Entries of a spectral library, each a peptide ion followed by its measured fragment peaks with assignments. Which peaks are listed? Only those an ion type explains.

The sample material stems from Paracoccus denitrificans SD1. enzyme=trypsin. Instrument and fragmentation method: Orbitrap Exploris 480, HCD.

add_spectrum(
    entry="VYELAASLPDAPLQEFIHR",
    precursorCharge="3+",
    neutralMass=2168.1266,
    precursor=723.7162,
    mass=[175.119, 185.092, 185.129, 212.103, 213.087, 215.139, 230.113, 235.144, 243.134, 256.166, 263.139, 265.118, 284.124, 293.112, 296.160, 312.179, 314.172, 343.198, 385.206, 392.181, 406.196, 425.259, 477.235, 505.264, 520.288, 555.806, 572.329, 652.838, 661.846, 701.373, 718.389, 797.428, 829.429, 832.944, 942.519, 1039.567, 1110.605, 1225.624, 1322.687, 1435.759],
    rel_int=[181, 48, 78, 86, 176, 100, 165, 798, 86, 44, 549, 58, 235, 219, 63, 118, 73, 61, 44, 381, 124, 55, 66, 61, 148, 219, 120, 73, 1000, 129, 127, 87, 157, 67, 85, 680, 274, 138, 935, 42],
    assignment=["y1+", "int. PD-CO", "int. LA", "int. AAS-H2O", "int. PD", "int. EL-CO", "int. AAS", "a2+", "int. EL", "int. LAA", "b2+", "int. YE-CO", "int. PDA", "int. YE", "int. ELA-H2O", "y2+", "int. ELA", "int. LAAS", "int. ELAA", "b3+", "int. YEL", "y3+", "int. YELA", "b4+", "y8++", "y9++", "y4+", "y11-H2O++", "y11++", "y5+", "y12++", "y14++", "y6+", "y15++", "y7+", "y8+", "y9+", "y10+", "y11+", "y12+"]
)
Probability: 0.99

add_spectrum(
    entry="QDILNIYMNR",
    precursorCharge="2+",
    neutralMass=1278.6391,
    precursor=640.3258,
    mass=[101.071, 104.053, 136.076, 175.119, 199.180, 200.139, 216.097, 226.082, 227.066, 227.175, 228.134, 244.093, 272.135, 289.161, 329.182, 339.166, 340.147, 341.218, 357.176, 420.203, 452.250, 453.236, 567.272, 583.265, 631.322, 680.362, 696.348, 793.371, 810.392, 923.475, 1036.561, 1151.588],
    rel_int=[179, 31, 159, 258, 65, 69, 128, 384, 139, 30, 193, 631, 89, 95, 52, 206, 118, 70, 370, 173, 30, 106, 66, 682, 518, 64, 391, 112, 1000, 736, 328, 149],
    assignment=["a1+", "imm. M", "imm. Y", "y1+", "int. IL-CO", "int. LN-CO", "a2+", "b2-H2O+", "b2-NH3+", "int. IL", "int. LN", "b2+", "y2-NH3+", "y2+", "a3+", "b3-H2O+", "b3-NH3+", "int. ILN", "b3+", "y3+", "b4-H2O+", "b4-NH3+", "b5-NH3+", "y4+", "p-H2O++", "b6-NH3+", "y5+", "y6-NH3+", "y6+", "y7+", "y8+", "y9+"]
)
Probability: 0.99

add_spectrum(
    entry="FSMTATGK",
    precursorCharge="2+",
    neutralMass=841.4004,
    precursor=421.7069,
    mass=[84.082, 104.053, 120.081, 129.102, 130.086, 147.113, 173.092, 186.124, 191.085, 204.135, 207.113, 217.098, 219.080, 233.095, 235.108, 287.173, 305.182, 339.168, 358.208, 376.219, 459.258, 477.267, 590.298, 608.307, 677.326, 695.339],
    rel_int=[19, 152, 1000, 39, 11, 25, 13, 15, 14, 74, 261, 15, 11, 16, 122, 11, 96, 10, 12, 66, 13, 133, 20, 182, 27, 219],
    assignment=["imm. K-NH3", "imm. M", "imm. F", "y1-H2O+", "y1-NH3+", "y1+", "int. TA", "y2-H2O+", "int. SM-CO", "y2+", "a2+", "b2-H2O+", "int. SM", "int. MT", "b2+", "y3-H2O+", "y3+", "y7-H2O++", "y4-H2O+", "y4+", "y5-H2O+", "y5+", "y6-H2O+", "y6+", "y7-H2O+", "y7+"]
)
Probability: 0.99